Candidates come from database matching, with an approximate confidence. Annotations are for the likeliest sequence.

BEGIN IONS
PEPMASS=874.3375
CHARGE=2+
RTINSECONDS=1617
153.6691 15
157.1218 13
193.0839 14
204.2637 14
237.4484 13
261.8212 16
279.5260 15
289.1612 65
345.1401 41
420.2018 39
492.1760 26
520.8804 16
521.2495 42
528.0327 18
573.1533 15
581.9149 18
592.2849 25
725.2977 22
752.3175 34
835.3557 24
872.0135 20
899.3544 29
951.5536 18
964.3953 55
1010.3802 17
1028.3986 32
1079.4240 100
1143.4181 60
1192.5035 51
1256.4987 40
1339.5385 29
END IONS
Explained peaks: 289.1612 = y3+ +GGR | 420.2018 = y4+ +M | 521.2495 = y5+ +T | 592.2849 = y6+ +A | 752.3175 = y7+ +C(cam) | 899.3544 = y8+ +M(ox) | 1028.3986 = y9+ +E | 1143.4181 = y10+ +D | 1256.4987 = y11+ +L | 345.1401 = b3+ +TDQ | 492.1760 = b4+ +M(ox) | 835.3557 = y8-CH4SO+ | 964.3953 = y9-CH4SO+ | 1010.3802 = y9-H2O+ | 1079.4240 = y10-CH4SO+ | 1192.5035 = y11-CH4SO+ | 1339.5385 = y12-CH4SO+
ID: TDQM(ox)LDEM(ox)C(cam)ATMGGR, 99%
PTMs: oxidation on M4, oxidation on M8 and carbamidomethylation on C9 | Precursor mass error: -4.4 ppm | Explained intensity: 76% | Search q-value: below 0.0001 | Protein: ATP-dependent zinc metalloprotease FtsH (ftsH, A5FGN4) | Measured neutral mass: 1746.660 Da | Stretches of unproven order: T1-Q3, G13-R15

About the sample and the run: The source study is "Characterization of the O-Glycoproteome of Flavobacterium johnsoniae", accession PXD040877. The material is from Flavobacterium johnsoniae UW101. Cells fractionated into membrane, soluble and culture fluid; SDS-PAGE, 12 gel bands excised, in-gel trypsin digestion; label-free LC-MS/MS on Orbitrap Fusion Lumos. Recorded for this sample: strain: UW101; extract: SDS-PAGE gel bands, trypsin digest. Protein cleavage by trypsin. Data acquired on Orbitrap Fusion Lumos.